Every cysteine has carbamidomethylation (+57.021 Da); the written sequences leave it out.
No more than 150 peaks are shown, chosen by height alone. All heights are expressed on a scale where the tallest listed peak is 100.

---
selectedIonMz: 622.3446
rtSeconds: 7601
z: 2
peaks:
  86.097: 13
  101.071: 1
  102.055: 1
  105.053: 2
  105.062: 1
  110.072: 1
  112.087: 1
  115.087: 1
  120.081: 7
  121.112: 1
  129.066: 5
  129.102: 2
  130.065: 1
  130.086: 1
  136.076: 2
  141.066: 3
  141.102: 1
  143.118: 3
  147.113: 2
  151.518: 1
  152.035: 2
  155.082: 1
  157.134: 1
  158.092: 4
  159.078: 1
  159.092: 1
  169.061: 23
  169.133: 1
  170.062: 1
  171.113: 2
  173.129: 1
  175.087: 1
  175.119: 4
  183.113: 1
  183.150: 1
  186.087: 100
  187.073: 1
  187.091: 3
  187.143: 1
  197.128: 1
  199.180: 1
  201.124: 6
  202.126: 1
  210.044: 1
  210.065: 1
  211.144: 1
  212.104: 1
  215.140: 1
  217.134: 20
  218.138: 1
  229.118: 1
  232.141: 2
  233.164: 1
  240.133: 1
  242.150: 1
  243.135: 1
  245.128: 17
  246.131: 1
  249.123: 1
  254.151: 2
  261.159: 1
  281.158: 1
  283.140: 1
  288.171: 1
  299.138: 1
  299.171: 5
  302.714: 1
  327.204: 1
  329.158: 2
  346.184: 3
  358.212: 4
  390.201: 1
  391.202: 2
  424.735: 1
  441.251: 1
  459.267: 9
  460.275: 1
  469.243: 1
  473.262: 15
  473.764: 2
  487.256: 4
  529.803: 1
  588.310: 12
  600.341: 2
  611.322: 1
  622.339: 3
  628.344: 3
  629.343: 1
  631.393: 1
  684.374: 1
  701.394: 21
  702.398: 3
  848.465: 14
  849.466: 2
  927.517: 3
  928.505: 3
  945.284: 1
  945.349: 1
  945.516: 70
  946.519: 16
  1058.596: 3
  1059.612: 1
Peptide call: GQIPFIELNGR
Estimated probability: 0.99
Alternative assignments: none found
Modifications: none
Formula: C56H90N16O16
Monoisotopic mass: 1242.6721 Da
Precursor mass error: +2.1 ppm
Bond coverage: 9 of 10
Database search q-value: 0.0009
From protein: GST N-terminal domain-containing protein (faxc-1, Q9NA74)
Protein positions: 62-72
Neutral mass: 1242.675 Da
Fragment matches: 175.119 -> y1 | 232.141 -> y2 | 346.184 -> y3 | 459.267 -> y4 | 588.310 -> y5 | 701.394 -> y6 | 848.465 -> y7 | 424.735 -> y7²⁺ | 945.516 -> y8 | 473.262 -> y8²⁺ | 1058.596 -> y9 | 529.803 -> y9²⁺ | 186.087 -> b2 | 299.171 -> b3 | 329.158 -> y3-NH3 | 684.374 -> y6-NH3 | 169.061 -> b2-NH3 | 281.158 -> b3-H2O | 158.092 -> a2 | 622.339 -> precursor²⁺ | 183.150 -> internal IP-CO | 211.144 -> internal IP | 215.140 -> internal IE-CO | 217.134 -> internal PF-CO | 233.164 -> internal FI-CO | 242.150 -> internal QI | 243.135 -> internal IE | 245.128 -> internal PF | 261.159 -> internal FI | 358.212 -> internal IPF | 390.201 -> internal FIE | 487.256 -> internal PFIE | 600.341 -> internal PFIEL | 86.097 -> immonium L/I | 101.071 -> immonium Q | 102.055 -> immonium E | 112.087 -> immonium R-NH3 | 120.081 -> immonium F | 170.062 -> b2-NH3 13C | 187.091 -> b2 13C | 218.138 -> internal PF-CO 13C | 246.131 -> internal PF 13C | 473.764 -> y8²⁺ 13C | 702.398 -> y6 13C | 849.466 -> y7 13C | 946.519 -> y8 13C

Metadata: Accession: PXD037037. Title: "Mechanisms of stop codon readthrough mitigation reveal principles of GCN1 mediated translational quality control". Species listed for the study: Caenorhabditis elegans and Homo sapiens. The peptides result from digestion with trypsin. Data were collected with HCD fragmentation on Q Exactive HF.